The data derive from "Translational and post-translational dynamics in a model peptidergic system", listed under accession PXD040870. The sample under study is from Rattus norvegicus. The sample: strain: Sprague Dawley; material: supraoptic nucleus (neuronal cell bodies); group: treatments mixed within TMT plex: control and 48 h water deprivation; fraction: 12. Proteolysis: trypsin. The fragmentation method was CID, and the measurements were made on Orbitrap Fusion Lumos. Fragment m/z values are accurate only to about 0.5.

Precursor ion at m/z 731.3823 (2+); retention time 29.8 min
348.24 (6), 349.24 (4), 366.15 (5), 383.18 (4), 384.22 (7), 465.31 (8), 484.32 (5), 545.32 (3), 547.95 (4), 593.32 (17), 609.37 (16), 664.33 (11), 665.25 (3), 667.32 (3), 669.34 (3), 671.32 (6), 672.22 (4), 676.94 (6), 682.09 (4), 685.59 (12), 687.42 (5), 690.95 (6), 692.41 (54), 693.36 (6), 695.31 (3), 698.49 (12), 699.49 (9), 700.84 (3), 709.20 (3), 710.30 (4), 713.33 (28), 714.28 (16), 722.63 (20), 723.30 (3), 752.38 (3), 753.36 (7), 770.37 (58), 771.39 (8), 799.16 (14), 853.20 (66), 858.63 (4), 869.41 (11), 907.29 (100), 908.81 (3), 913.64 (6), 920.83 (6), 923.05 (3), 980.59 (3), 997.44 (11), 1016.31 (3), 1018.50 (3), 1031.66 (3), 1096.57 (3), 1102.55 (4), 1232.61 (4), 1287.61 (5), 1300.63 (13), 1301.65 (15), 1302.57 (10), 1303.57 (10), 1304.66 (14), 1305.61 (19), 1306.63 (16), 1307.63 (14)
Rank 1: [TMTpro]-C[Carbamidomethyl]QVPQNAANR (confidence 99%)
Molecular formula: C53[13C]7H101N19[15N]2O19S; Monoisotopic mass: 1460.7479 Da; Error: +1.5 ppm; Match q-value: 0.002; Protein: Alanine--tRNA ligase, cytoplasmic (Aars1, P50475); Position in protein: 903-912; Specificity: one end was not made by the enzyme; Stretches of unproven order: P4-Q5, A8-N9
Fragment ions: 545.32 is y5; 770.37 is y7; 869.41 is y8; 997.44 is y9; 465.31 is b1; 593.32 is b2; 692.41 is b3; 1031.66 is b6; 1102.55 is b7; 1287.61 is b9; 752.38 is y7-18; 753.36 is y7-17; 980.59 is y9-17; 664.33 is a3; 722.63 is p-18^2; 693.36 is b3 13C